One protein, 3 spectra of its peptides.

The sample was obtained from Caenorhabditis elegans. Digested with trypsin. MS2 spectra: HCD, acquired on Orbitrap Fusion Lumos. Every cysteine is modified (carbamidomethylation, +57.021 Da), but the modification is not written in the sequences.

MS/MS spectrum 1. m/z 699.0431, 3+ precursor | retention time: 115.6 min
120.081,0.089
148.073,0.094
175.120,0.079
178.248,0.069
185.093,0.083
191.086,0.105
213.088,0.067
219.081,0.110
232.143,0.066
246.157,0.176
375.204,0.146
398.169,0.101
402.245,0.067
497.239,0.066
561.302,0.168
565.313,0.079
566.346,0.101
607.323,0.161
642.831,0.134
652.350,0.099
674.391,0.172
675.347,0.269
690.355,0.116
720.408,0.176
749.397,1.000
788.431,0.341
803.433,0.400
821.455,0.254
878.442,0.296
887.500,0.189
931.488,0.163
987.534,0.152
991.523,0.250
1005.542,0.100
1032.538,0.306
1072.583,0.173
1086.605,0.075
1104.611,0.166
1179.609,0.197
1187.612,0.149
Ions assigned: {"175.120": "y1", "185.093": "internal PS", "232.143": "y2", "375.204": "y7^2+", "402.245": "y4", "565.313": "y5", "607.323": "b5", "652.350": "y6", "720.408": "b6", "749.397": "y7", "821.455": "b7", "878.442": "y8", "987.534": "b9-18", "991.523": "y9", "1005.542": "b9", "1072.583": "y10-18", "1086.605": "b10-18", "1104.611": "b10"}
Best hit: IHVQEITPSVIEPSYGIGR 99%
Likely also present: SMFTQEISLDAR, charge 2, m/z 699.34; its peaks: b2 219.081, y2 246.157, y5 561.302, y6 674.391, y7 803.433, y8 931.488, y9 1032.538, y10 1179.609

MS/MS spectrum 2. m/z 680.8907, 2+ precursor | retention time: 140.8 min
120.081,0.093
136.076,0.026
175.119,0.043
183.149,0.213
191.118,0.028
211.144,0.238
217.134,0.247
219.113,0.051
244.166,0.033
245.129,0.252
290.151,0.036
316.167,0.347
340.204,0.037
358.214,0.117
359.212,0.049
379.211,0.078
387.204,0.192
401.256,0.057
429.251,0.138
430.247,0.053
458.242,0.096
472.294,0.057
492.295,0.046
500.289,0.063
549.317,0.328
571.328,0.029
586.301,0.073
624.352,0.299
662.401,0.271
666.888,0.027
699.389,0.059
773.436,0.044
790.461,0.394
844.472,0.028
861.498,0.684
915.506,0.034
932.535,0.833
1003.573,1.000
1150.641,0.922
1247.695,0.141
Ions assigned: {"120.081": "immonium F", "175.119": "y1", "183.149": "a2", "191.118": "internal FA-28", "211.144": "b2", "217.134": "internal PF-28", "219.113": "internal FA", "245.129": "internal PF", "290.151": "internal FAA", "316.167": "internal PFA", "340.204": "b3-18", "358.214": "b3", "379.211": "y3", "387.204": "internal PFAA", "401.256": "a4", "429.251": "b4", "458.242": "internal PFAAA", "472.294": "a5", "492.295": "y4", "500.289": "b5", "549.317": "y5", "571.328": "b6", "586.301": "internal PFAAAQ", "624.352": "y12^2+", "662.401": "y6", "699.389": "b7", "773.436": "y7-17", "790.461": "y7", "844.472": "y8-17", "861.498": "y8", "915.506": "y9-17", "932.535": "y9", "1003.573": "y10", "1150.641": "y11", "1247.695": "y12"}
Best hit: LPFAAAQIGLGFR 99%

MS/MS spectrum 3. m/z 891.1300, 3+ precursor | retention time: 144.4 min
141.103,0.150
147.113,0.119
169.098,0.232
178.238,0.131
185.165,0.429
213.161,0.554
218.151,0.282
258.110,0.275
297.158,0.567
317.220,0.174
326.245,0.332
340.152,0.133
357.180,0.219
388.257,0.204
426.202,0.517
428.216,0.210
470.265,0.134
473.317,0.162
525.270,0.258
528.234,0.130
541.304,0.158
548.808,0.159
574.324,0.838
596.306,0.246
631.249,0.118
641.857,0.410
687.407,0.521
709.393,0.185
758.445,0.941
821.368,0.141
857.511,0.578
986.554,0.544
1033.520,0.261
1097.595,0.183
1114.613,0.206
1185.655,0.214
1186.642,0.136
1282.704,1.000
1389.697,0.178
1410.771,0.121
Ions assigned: {"141.103": "internal AP-28", "147.113": "y1", "169.098": "internal AP", "185.165": "a2", "213.161": "b2", "218.151": "y2", "258.110": "internal QE", "297.158": "internal PAQ", "317.220": "y3", "326.245": "b3", "357.180": "internal QLD", "388.257": "y4", "426.202": "internal PAQE", "428.216": "internal AQEV", "473.317": "b4", "525.270": "internal PAQEV", "548.808": "y11-18^2+", "574.324": "y6", "596.306": "internal PAQEVA", "641.857": "y13^2+", "687.407": "y7", "758.445": "y8", "857.511": "y9", "986.554": "y10", "1033.520": "b9", "1097.595": "y11-17", "1114.613": "y11", "1185.655": "y12", "1282.704": "y13", "1389.697": "b13", "1410.771": "y15"}
Best hit: LVLFSACNQLDGAPAQEVAIGEAVAK 99%

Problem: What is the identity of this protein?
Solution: Glycine--tRNA ligase (gars-1, Q10039).

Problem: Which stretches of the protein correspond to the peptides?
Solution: LPFAAAQIGLGFR (329-341), LVLFSACNQLDGAPAQEVAIGEAVAK (383-408), IHVQEITPSVIEPSYGIGR (575-593).

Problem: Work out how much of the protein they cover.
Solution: Out of 742 residues, 58; that is 8%.